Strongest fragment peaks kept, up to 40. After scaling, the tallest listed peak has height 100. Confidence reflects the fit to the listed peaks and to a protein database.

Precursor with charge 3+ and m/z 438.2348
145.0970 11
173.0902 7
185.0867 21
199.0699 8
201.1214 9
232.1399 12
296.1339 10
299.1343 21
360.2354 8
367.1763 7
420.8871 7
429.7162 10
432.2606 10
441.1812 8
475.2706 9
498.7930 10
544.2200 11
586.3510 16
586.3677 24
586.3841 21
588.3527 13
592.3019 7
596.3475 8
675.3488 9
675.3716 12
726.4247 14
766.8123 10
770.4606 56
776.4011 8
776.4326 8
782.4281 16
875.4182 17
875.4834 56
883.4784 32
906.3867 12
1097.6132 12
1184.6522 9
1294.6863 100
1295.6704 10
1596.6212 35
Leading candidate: QSTITH(+57.02)IDGRK [probable]
Precursor error: -5.3 ppm
Share of listed intensity explained: 20%
Source protein: Large ribosomal subunit protein uL18 (rplR, P56043)
Order not fixed by the main ion series: G9-K11
What each peak is:
199.07,b2-17
299.13,b3-18
360.24,y3
475.27,y4
498.79,y8^2
588.35,y5
782.43,y6
883.48,y7
1097.61,y9
1184.65,y10

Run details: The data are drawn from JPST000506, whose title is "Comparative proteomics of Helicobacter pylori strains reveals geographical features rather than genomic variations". The sample: organism: Helicobacter pylori. The proteins were cleaved with trypsin.